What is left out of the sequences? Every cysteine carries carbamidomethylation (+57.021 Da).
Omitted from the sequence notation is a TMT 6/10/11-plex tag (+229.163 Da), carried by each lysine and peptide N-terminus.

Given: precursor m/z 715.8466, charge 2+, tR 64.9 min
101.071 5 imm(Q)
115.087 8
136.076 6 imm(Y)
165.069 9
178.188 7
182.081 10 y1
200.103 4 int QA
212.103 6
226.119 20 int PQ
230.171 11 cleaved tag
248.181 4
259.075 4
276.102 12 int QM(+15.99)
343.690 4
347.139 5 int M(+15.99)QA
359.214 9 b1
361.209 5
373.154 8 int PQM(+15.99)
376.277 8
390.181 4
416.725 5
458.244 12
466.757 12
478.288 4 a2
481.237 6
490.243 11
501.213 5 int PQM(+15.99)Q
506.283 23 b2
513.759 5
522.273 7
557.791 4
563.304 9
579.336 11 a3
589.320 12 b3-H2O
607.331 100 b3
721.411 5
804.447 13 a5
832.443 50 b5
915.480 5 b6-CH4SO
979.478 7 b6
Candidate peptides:
1. EFTPQM(+15.99)QAAY (confident)
Elemental formula: C61[13C]4H96N13[15N]O20S
Mass error: +2.5 ppm
Intensity explained: 70%
Bonds covered: 6 of 9
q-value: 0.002
Organism: Homo sapiens
Observed mass: 1429.679 Da

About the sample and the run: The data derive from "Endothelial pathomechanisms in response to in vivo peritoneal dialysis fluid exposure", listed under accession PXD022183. Origin (species): Homo sapiens. Protease used: trypsin. Fragmentation: HCD; instrument: Q Exactive.